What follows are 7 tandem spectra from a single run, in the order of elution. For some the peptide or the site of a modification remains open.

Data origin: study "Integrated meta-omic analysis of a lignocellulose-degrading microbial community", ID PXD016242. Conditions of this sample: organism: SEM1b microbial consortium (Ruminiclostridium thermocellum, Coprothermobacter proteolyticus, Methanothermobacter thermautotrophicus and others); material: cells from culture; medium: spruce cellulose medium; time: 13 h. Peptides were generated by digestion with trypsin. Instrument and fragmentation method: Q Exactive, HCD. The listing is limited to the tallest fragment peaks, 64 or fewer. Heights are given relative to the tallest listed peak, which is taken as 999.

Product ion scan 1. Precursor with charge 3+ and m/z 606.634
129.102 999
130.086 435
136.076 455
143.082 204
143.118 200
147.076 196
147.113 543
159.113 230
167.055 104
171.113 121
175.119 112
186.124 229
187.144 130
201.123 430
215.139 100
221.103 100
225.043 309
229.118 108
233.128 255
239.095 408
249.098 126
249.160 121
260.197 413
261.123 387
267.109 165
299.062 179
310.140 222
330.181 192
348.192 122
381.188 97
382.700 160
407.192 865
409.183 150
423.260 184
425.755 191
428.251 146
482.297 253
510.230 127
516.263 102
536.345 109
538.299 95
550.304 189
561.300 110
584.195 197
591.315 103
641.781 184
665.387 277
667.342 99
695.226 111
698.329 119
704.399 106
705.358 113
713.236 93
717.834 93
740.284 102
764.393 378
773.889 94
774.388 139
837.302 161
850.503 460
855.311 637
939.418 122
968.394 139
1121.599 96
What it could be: {"AAEHTDDDIGKQ(+0.98)IYLK": "99%"}
Elemental formula: C79H124N20O29
Theoretical neutral mass: 1816.8843 Da
Matched intensity: 48%
Source protein: Rubrerythrin diiron-binding domain-containing protein (COPRO5265_1139, B5Y9K0)
Explained peaks:
129.102 999 y1-H2O
130.086 435 y1-NH3
136.076 455 imm Y
143.082 204 b2
143.118 200 unknown
147.076 196 unknown
147.113 543 y1
159.113 230 unknown
167.055 104 unknown
171.113 121 unknown
175.119 112 unknown
186.124 229 unknown
187.144 130 unknown
201.123 430 unknown
215.139 100 unknown
221.103 100 unknown
225.043 309 unknown
229.118 108 unknown
233.128 255 unknown
239.095 408 unknown
249.098 126 unknown
249.160 121 unknown
260.197 413 y2
261.123 387 unknown
267.109 165 unknown
299.062 179 unknown
310.140 222 unknown
330.181 192 unknown
348.192 122 unknown
381.188 97 a4
382.700 160 unknown
407.192 865 unknown
409.183 150 b4
423.260 184 y3
425.755 191 y7 2+
428.251 146 IGKQ(+0.98) internal
482.297 253 y8 2+
510.230 127 b5
516.263 102 y13 3+
536.345 109 y4
538.299 95 unknown
550.304 189 unknown
561.300 110 unknown
584.195 197 unknown
591.315 103 unknown
641.781 184 b12 2+
665.387 277 y5
667.342 99 unknown
695.226 111 unknown
698.329 119 b13 2+
704.399 106 unknown
705.358 113 y12 2+
713.236 93 unknown
717.834 93 unknown
740.284 102 b7
764.393 378 unknown
773.889 94 y13 2+
774.388 139 y13 2+ isotope
837.302 161 b8-H2O
850.503 460 y7
855.311 637 b8
939.418 122 unknown
968.394 139 b9
1121.599 96 unknown

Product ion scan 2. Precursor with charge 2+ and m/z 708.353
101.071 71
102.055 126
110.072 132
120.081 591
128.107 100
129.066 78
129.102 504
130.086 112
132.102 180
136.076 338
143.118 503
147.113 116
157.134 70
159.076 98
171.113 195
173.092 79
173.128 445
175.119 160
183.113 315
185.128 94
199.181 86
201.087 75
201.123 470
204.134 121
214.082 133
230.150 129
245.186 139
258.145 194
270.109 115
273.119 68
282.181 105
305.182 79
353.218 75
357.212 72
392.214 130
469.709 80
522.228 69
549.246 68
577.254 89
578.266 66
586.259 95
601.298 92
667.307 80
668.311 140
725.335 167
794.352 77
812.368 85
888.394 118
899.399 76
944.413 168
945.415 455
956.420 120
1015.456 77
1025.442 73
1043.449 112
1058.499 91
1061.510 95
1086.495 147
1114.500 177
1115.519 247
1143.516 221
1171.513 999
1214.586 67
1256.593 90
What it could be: {"VTVGLGGYSGMSTGK via the M+2 peak": "90%"}
Elemental formula: C60H100N16O21S
Theoretical neutral mass: 1412.6970 Da
Matched intensity: 37%
Source protein: CBM-cenC domain-containing protein (Cthe_3096, A3DK12)
Explained peaks:
101.071 71 unknown
102.055 126 unknown
110.072 132 unknown
120.081 591 unknown
128.107 100 unknown
129.066 78 unknown
129.102 504 y1-H2O
130.086 112 y1-NH3
132.102 180 unknown
136.076 338 imm Y
143.118 503 unknown
147.113 116 y1
157.134 70 unknown
159.076 98 unknown
171.113 195 unknown
173.092 79 unknown
173.128 445 a2
175.119 160 unknown
183.113 315 b2-H2O
185.128 94 unknown
199.181 86 unknown
201.087 75 unknown
201.123 470 b2
204.134 121 y2
214.082 133 unknown
230.150 129 unknown
245.186 139 unknown
258.145 194 TVG internal
270.109 115 unknown
273.119 68 unknown
282.181 105 b3-H2O
305.182 79 y3
353.218 75 unknown
357.212 72 b4
392.214 130 y4
469.709 80 unknown
522.228 69 unknown
549.246 68 y12-NH3 2+
577.254 89 unknown
578.266 66 unknown
586.259 95 unknown
601.298 92 unknown
667.307 80 y7
668.311 140 y7 isotope
725.335 167 unknown
794.352 77 unknown
812.368 85 y8-H2O
888.394 118 unknown
899.399 76 unknown
944.413 168 y10
945.415 455 y10 isotope
956.420 120 unknown
1015.456 77 unknown
1025.442 73 unknown
1043.449 112 unknown
1058.499 91 unknown
1061.510 95 unknown
1086.495 147 unknown
1114.500 177 unknown
1115.519 247 unknown
1143.516 221 unknown
1171.513 999 unknown
1214.586 67 unknown
1256.593 90 unknown

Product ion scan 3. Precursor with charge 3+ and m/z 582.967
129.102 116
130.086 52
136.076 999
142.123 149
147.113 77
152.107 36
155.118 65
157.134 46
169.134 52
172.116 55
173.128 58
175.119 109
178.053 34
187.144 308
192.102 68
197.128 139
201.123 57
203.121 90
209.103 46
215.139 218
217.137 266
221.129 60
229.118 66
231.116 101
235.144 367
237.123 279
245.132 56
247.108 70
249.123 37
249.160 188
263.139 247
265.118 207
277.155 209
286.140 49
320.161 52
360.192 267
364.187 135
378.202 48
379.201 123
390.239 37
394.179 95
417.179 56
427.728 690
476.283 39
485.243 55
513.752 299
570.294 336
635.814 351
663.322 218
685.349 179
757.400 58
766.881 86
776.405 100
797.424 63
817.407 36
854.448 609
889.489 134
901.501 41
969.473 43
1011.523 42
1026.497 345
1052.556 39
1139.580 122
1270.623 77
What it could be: {"ITYVMIGDPSH(+57.02)TLSR": "75%", "something unlisted": "25%"}
Explained peaks:
129.102 116 unknown
130.086 52 unknown
136.076 999 imm Y
142.123 149 unknown
147.113 77 unknown
152.107 36 unknown
155.118 65 unknown
157.134 46 unknown
169.134 52 unknown
172.116 55 unknown
173.128 58 LS-CO internal
175.119 109 y1
178.053 34 unknown
187.144 308 a2
192.102 68 unknown
197.128 139 b2-H2O
201.123 57 LS internal
203.121 90 VM-CO internal
209.103 46 unknown
215.139 218 b2
217.137 266 MI-CO internal
221.129 60 unknown
229.118 66 unknown
231.116 101 VM internal
235.144 367 YV-CO internal
237.123 279 TY-CO internal
245.132 56 MI internal
247.108 70 TY-H2O internal
249.123 37 unknown
249.160 188 unknown
263.139 247 YV internal
265.118 207 TY internal
277.155 209 unknown
286.140 49 IGD internal
320.161 52 unknown
360.192 267 b3-H2O
364.187 135 TYV internal
378.202 48 b3
379.201 123 y6 2+
390.239 37 unknown
394.179 95 YVM internal
417.179 56 MIGD internal
427.728 690 y7 2+
476.283 39 y4
485.243 55 y8 2+
513.752 299 y9 2+
570.294 336 y10 2+
635.814 351 y11 2+
663.322 218 unknown
685.349 179 y12 2+
757.400 58 y6
766.881 86 y13 2+
776.405 100 unknown
797.424 63 unknown
817.407 36 y14 2+
854.448 609 y7
889.489 134 unknown
901.501 41 unknown
969.473 43 y8
1011.523 42 unknown
1026.497 345 y9
1052.556 39 unknown
1139.580 122 y10
1270.623 77 y11

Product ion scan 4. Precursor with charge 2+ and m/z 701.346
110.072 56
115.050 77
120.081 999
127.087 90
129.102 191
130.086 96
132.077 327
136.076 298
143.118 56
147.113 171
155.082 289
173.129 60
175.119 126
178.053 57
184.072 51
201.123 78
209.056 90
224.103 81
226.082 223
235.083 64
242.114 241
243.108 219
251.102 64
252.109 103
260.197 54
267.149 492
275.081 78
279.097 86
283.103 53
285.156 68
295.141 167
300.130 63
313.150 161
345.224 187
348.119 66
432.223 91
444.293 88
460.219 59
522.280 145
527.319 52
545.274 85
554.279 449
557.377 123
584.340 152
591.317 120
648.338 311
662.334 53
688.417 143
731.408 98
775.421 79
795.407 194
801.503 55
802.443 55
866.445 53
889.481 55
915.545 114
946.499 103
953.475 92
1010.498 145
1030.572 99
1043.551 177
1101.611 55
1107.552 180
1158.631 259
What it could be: {"FFPGSAFGP(+15.99)AM(+15.99)IK": "75%", "something unlisted": "25%"}
Explained peaks:
110.072 56 unknown
115.050 77 unknown
120.081 999 imm F
127.087 90 unknown
129.102 191 y1-H2O
130.086 96 y1-NH3
132.077 327 unknown
136.076 298 unknown
143.118 56 unknown
147.113 171 y1
155.082 289 unknown
173.129 60 unknown
175.119 126 unknown
178.053 57 unknown
184.072 51 unknown
201.123 78 unknown
209.056 90 unknown
224.103 81 PGS-H2O internal
226.082 223 unknown
235.083 64 unknown
242.114 241 PGS internal
243.108 219 unknown
251.102 64 unknown
252.109 103 unknown
260.197 54 y2
267.149 492 a2
275.081 78 unknown
279.097 86 unknown
283.103 53 unknown
285.156 68 unknown
295.141 167 b2
300.130 63 unknown
313.150 161 PGSA internal
345.224 187 unknown
348.119 66 unknown
432.223 91 unknown
444.293 88 unknown
460.219 59 PGSAF internal
522.280 145 y11-CH4SO 2+
527.319 52 y5-CH4SO
545.274 85 y11-H2O 2+
554.279 449 y11 2+
557.377 123 unknown
584.340 152 y6-CH4SO
591.317 120 y5
648.338 311 y6
662.334 53 unknown
688.417 143 unknown
731.408 98 y7-CH4SO
775.421 79 unknown
795.407 194 y7
801.503 55 unknown
802.443 55 y8-CH4SO
866.445 53 y8
889.481 55 y9-CH4SO
915.545 114 unknown
946.499 103 y10-CH4SO
953.475 92 y9
1010.498 145 y10
1030.572 99 unknown
1043.551 177 y11-CH4SO
1101.611 55 unknown
1107.552 180 y11
1158.631 259 unknown

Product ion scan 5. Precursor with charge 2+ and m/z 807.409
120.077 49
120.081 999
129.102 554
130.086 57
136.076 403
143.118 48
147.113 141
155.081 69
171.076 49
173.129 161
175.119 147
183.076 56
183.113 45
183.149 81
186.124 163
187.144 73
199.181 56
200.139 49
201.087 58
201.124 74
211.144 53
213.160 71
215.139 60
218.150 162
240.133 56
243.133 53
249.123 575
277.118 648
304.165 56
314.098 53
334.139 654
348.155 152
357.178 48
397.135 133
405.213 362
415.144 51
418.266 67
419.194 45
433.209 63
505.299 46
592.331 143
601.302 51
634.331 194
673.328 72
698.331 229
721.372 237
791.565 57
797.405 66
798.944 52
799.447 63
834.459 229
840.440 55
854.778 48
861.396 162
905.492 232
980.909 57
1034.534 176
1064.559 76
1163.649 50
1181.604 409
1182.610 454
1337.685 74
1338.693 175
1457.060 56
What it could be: {"FQ(+0.98)GVFEAIESSTVAK": "98%"}
Elemental formula: C73H112N16O25
Theoretical neutral mass: 1612.7985 Da
Matched intensity: 67%
Source protein: Colicin V production protein (Cthe_2712, A3DIY2)
Explained peaks:
120.077 49 unknown
120.081 999 imm F
129.102 554 y1-H2O
130.086 57 y1-NH3
136.076 403 unknown
143.118 48 unknown
147.113 141 y1
155.081 69 unknown
171.076 49 unknown
173.129 161 unknown
175.119 147 unknown
183.076 56 EA-H2O internal
183.113 45 unknown
183.149 81 unknown
186.124 163 unknown
187.144 73 unknown
199.181 56 unknown
200.139 49 y2-H2O
201.087 58 EA internal
201.124 74 y2-NH3
211.144 53 unknown
213.160 71 unknown
215.139 60 IE-CO internal
218.150 162 y2
240.133 56 unknown
243.133 53 IE internal
249.123 575 a2
277.118 648 b2
304.165 56 GVF internal
314.098 53 unknown
334.139 654 b3
348.155 152 FEA internal
357.178 48 unknown
397.135 133 unknown
405.213 362 a4
415.144 51 unknown
418.266 67 y4
419.194 45 unknown
433.209 63 b4
505.299 46 y5
592.331 143 y6
601.302 51 unknown
634.331 194 unknown
673.328 72 unknown
698.331 229 unknown
721.372 237 y7
791.565 57 unknown
797.405 66 unknown
798.944 52 unknown
799.447 63 unknown
834.459 229 y8
840.440 55 unknown
854.778 48 unknown
861.396 162 unknown
905.492 232 y9
980.909 57 unknown
1034.534 176 y10
1064.559 76 unknown
1163.649 50 unknown
1181.604 409 y11
1182.610 454 y11 isotope
1337.685 74 y13
1338.693 175 unknown
1457.060 56 unknown

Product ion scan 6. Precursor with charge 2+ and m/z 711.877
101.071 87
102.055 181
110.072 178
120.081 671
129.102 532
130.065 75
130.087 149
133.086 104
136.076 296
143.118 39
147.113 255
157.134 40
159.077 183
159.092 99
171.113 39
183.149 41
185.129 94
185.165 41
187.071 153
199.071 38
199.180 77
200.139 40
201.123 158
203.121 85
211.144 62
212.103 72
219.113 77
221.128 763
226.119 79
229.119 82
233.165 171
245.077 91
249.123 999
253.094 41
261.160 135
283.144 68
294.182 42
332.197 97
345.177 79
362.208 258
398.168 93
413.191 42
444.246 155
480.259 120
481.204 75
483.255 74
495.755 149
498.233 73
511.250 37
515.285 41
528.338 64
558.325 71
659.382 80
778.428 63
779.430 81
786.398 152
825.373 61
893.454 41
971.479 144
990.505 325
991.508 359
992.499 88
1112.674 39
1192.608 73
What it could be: {"TFLAPN(+0.98)GQIWFK": "98%"}
Elemental formula: C70H99N15O17
Theoretical neutral mass: 1421.7343 Da
Matched intensity: 60%
Source protein: tRNA (guanine-N(7)-)-methyltransferase (trmB, A3DBL4)
Explained peaks:
101.071 87 imm Q
102.055 181 unknown
110.072 178 unknown
120.081 671 imm F
129.102 532 y1-H2O
130.065 75 unknown
130.087 149 y1-NH3
133.086 104 unknown
136.076 296 unknown
143.118 39 unknown
147.113 255 y1
157.134 40 LA-CO internal
159.077 183 unknown
159.092 99 imm W
171.113 39 unknown
183.149 41 unknown
185.129 94 LA internal
185.165 41 unknown
187.071 153 unknown
199.071 38 unknown
199.180 77 unknown
200.139 40 unknown
201.123 158 unknown
203.121 85 unknown
211.144 62 unknown
212.103 72 unknown
219.113 77 unknown
221.128 763 a2
226.119 79 unknown
229.119 82 unknown
233.165 171 FL-CO internal
245.077 91 unknown
249.123 999 b2
253.094 41 unknown
261.160 135 FL internal
283.144 68 unknown
294.182 42 y2
332.197 97 FLA internal
345.177 79 unknown
362.208 258 b3
398.168 93 PN(+0.98)GQ internal
413.191 42 unknown
444.246 155 unknown
480.259 120 y3
481.204 75 unknown
483.255 74 unknown
495.755 149 y8 2+
498.233 73 unknown
511.250 37 PN(+0.98)GQI internal
515.285 41 unknown
528.338 64 unknown
558.325 71 unknown
659.382 80 unknown
778.428 63 y6
779.430 81 unknown
786.398 152 unknown
825.373 61 unknown
893.454 41 y7
971.479 144 unknown
990.505 325 y8
991.508 359 y8 isotope
992.499 88 unknown
1112.674 39 unknown
1192.608 73 unknown

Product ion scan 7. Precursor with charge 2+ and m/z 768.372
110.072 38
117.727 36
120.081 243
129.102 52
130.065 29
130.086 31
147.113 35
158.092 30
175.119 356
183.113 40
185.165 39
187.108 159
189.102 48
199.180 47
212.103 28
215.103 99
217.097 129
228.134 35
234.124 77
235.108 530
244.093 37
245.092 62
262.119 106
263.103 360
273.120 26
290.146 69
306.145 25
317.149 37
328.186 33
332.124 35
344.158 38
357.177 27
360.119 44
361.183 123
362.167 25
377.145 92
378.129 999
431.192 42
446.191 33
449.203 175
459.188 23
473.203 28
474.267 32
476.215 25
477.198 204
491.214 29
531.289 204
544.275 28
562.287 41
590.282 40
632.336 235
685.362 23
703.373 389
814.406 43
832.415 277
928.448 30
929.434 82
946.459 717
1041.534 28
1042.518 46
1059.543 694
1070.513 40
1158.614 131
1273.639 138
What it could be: {"N(+0.98)FDVLNEATGLADR": "98%"}
Elemental formula: C65H102N18O25
Theoretical neutral mass: 1534.7264 Da
Matched intensity: 85%
Source protein: Alkyl hydroperoxide reductase C (Cthe_1965, A3DGV4)
Explained peaks:
110.072 38 unknown
117.727 36 unknown
120.081 243 imm F
129.102 52 unknown
130.065 29 unknown
130.086 31 unknown
147.113 35 unknown
158.092 30 y1-NH3
175.119 356 y1
183.113 40 unknown
185.165 39 unknown
187.108 159 DV-CO internal
189.102 48 unknown
199.180 47 unknown
212.103 28 unknown
215.103 99 DV internal
217.097 129 unknown
228.134 35 LN internal
234.124 77 unknown
235.108 530 a2
244.093 37 NE internal
245.092 62 b2-H2O
262.119 106 unknown
263.103 360 b2
273.120 26 y2-NH3
290.146 69 y2
306.145 25 unknown
317.149 37 unknown
328.186 33 DVL internal
332.124 35 unknown
344.158 38 y3-NH3
357.177 27 LNE internal
360.119 44 b3-H2O
361.183 123 y3
362.167 25 unknown
377.145 92 unknown
378.129 999 b3
431.192 42 unknown
446.191 33 unknown
449.203 175 a4
459.188 23 b4-H2O
473.203 28 unknown
474.267 32 y4
476.215 25 unknown
477.198 204 b4
491.214 29 unknown
531.289 204 y5
544.275 28 unknown
562.287 41 a5
590.282 40 b5
632.336 235 y6
685.362 23 y7-H2O
703.373 389 y7
814.406 43 y8-H2O
832.415 277 y8
928.448 30 y9-H2O
929.434 82 y9-NH3
946.459 717 y9
1041.534 28 y10-H2O
1042.518 46 y10-NH3
1059.543 694 y10
1070.513 40 unknown
1158.614 131 y11
1273.639 138 y12